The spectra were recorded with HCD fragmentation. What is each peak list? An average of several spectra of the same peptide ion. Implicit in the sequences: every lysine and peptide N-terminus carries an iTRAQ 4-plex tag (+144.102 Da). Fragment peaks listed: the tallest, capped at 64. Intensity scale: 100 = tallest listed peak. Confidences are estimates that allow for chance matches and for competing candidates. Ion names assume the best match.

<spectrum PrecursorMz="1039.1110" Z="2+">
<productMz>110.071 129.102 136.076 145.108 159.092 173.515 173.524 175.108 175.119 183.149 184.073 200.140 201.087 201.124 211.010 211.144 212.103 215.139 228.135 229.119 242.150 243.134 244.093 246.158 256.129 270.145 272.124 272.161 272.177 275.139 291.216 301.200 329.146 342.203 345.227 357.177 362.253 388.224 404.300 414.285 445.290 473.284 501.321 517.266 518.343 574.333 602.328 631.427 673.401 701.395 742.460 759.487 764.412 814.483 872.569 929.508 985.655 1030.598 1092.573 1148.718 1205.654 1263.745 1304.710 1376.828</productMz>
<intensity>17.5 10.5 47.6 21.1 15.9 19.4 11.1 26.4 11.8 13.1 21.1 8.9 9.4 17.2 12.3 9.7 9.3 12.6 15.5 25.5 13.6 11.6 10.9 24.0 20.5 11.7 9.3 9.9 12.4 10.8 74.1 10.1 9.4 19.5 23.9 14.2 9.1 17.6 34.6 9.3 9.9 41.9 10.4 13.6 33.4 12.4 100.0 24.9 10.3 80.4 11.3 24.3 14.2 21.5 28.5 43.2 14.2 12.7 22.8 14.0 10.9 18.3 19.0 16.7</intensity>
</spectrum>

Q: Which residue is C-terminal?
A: It is lysine (K).

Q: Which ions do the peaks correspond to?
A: 291.22: y1 +K, 404.30: y2 +I, 518.34: y3 +N, 631.43: y4 +L, 759.49: y5 +Q, 872.57: y6 +I, 985.66: y7 +I, 1148.72: y8 +Y, 1263.75: y9 +D, 1376.83: y10 +I, 246.16: b1 +T, 345.23: b2 +V, 473.28: b3 +Q, 602.33: b4 +E, 701.40: b5 +V, 814.48: b6 +I, 929.51: b7 +D, 1092.57: b8 +Y, 1205.65: b9 +I, 501.32: y3-17, 742.46: y5-17, 445.29: a3, 574.33: a4, 673.40: a5, 1030.60: parent-17^2, 200.14: internal VQ-28, 201.12: internal EV-28, 228.14: internal VQ, 229.12: internal EV, 242.15: internal IQ, 342.20: internal EVI, 357.18: internal VQE, 136.08: Imm-Y, 145.11: whole tag

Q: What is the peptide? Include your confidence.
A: TVQEVIDYIIQLNIK, 0.99